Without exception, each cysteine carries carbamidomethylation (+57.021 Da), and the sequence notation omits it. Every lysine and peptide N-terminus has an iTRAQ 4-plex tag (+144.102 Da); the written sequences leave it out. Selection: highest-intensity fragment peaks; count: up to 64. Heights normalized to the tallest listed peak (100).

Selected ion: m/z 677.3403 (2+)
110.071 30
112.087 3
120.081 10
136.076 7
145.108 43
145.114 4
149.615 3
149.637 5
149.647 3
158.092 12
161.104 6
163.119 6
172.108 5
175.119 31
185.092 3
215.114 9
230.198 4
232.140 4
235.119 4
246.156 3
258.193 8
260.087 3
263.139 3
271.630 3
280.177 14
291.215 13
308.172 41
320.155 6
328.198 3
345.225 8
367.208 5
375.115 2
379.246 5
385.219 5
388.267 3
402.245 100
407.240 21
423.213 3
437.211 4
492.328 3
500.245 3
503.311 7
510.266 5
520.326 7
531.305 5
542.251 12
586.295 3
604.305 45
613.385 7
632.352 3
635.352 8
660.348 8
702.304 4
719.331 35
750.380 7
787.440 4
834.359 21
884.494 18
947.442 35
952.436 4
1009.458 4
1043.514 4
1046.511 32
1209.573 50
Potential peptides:
1. YVLDDSDGLGR [confident, 99%]
Elemental formula: C55[13C]3H92N15[15N]O21; Mass error: -2.5 ppm; Neutral mass: 1352.666 Da; Cleavage: one end was not made by the enzyme; Order not shown by the fragments: S6-D7
Peak assignments:
| m/z | ion |
|---|---|
| 175.119 | y(1) |
| 232.140 | y(2) |
| 345.225 | y(3) |
| 402.245 | y(4) |
| 604.305 | y(6) |
| 719.331 | y(7) |
| 834.359 | y(8) |
| 947.442 | y(9) |
| 1046.511 | y(10) |
| 308.172 | b(1) |
| 407.240 | b(2) |
| 520.326 | b(3) |
| 635.352 | b(4) |
| 750.380 | b(5) |
| 952.436 | b(7) |
| 1009.458 | b(8) |
| 158.092 | y(1)-NH3 |
| 215.114 | y(2)-NH3 |
| 328.198 | y(3)-NH3 |
| 385.219 | y(4)-NH3 |
| 500.245 | y(5)-NH3 |
| 586.295 | y(6)-H2O |
| 702.304 | y(7)-NH3 |
| 280.177 | a(1) |
| 379.246 | a(2) |
| 492.328 | a(3) |
| 260.087 | int. SDG |
| 375.115 | int. DSDG |
| 112.087 | imm. R-NH3 |
| 136.076 | imm. Y |
| 145.108 | whole tag |

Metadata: The analysed material came from Mus musculus. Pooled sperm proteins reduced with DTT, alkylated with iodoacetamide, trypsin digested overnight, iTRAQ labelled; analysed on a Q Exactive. Conditions of this sample: material: sperm; itraq mix: Cmtm4 knockout and wild type. The protease used was trypsin. The mass spectrometer used for acquisition was Q Exactive.